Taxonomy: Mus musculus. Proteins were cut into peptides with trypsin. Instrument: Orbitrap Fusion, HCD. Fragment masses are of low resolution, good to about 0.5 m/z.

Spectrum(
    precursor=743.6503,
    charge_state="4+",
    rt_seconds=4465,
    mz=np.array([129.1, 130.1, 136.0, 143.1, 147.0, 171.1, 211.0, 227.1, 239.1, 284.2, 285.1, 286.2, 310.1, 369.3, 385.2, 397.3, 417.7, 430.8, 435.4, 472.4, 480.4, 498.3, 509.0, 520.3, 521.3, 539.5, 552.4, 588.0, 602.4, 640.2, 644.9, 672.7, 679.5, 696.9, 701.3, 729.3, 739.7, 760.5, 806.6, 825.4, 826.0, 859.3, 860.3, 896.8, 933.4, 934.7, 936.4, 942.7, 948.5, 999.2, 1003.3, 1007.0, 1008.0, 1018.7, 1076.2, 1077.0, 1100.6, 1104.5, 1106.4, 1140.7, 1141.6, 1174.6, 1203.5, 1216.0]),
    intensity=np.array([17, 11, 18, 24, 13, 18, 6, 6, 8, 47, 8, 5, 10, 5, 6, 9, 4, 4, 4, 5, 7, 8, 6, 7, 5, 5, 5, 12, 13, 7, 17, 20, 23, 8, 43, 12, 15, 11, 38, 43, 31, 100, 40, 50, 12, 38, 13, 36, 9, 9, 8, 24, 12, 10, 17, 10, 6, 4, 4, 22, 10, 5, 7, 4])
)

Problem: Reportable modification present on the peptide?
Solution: No, nothing to report.

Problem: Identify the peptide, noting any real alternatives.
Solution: GLLLTGHEDGTVRFWDASGVALRPLYK - almost certain, 99%

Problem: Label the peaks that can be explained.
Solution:
859.3 → y(23) 3+
896.8 → y(24) 3+
284.2 → b(3)
825.4 → y(22) 3+
934.7 → y(25) 3+ or b(17) 2+
806.6 → y(21) 3+
942.7 → b(26) 3+
1007.0 → b(19) 2+
143.1 → a(2)
679.5 → y(18) 3+
1140.7 → y(20) 2+
171.1 → b(2)
136.0 → immonium Y
129.1 → y(1)-H2O
1076.2 → y(19) 2+
147.0 → y(1)
936.4 → b(9)
310.1 → y(2)
1018.7 → y(18) 2+
397.3 → b(4)
498.3 → b(5)
520.3 → y(4)
552.4 → y(10) 2+
369.3 → a(4)
1174.6 → y(11)
430.8 → y(7) 2+

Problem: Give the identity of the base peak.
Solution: The peak at m/z 859.3 is the ion y(23) 3+, which here means the last 23 residues (TGHEDGTVRFWDASGVALRPLYK), charge 3+.